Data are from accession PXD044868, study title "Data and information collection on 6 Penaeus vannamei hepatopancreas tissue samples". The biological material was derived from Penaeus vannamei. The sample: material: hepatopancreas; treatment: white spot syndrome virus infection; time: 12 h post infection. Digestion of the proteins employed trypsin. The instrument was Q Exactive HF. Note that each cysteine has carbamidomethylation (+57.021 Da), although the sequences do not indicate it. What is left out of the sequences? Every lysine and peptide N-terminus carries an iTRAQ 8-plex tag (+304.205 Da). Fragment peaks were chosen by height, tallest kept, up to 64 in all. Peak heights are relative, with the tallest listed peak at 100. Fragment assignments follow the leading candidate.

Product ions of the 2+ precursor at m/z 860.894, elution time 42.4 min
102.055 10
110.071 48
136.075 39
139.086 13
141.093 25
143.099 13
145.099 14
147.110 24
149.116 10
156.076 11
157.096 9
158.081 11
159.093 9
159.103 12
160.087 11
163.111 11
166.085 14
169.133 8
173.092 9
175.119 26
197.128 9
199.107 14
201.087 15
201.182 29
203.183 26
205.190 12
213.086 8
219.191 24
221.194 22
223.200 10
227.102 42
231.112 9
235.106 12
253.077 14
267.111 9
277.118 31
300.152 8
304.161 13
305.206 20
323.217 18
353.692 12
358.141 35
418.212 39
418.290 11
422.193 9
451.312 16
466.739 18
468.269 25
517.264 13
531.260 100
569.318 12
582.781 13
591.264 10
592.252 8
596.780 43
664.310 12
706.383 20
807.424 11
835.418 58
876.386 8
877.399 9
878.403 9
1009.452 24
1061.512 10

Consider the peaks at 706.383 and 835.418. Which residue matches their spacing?
The residue mass of glutamate (E) is 129.043, which matches the gap of 129.035.

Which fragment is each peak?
[(102.06, "imm(E)"), (110.07, "imm(H)"), (136.08, "imm(Y)"), (166.09, "y1"), (277.12, "y2-18"), (358.14, "internal PEM"), (466.74, "b5^2"), (468.27, "b1"), (531.26, "b6^2"), (569.32, "b2"), (596.78, "b7^2"), (706.38, "b3"), (807.42, "a4"), (835.42, "b4"), (1061.51, "b6")]

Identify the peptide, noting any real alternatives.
{"YTHEPEMYAEF": "confident"}

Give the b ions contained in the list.
b1, b2, b3, b4, b5, b6 and b7.

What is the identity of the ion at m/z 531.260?
The ion observed at m/z 531.260 is b6^2. It represents the first 6 residues (YTHEPE), charge 2+.

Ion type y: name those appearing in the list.
y1.

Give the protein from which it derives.
glutamate carboxypeptidase II (C7M84_003149, A0A423TNU3), residues 545 to 555.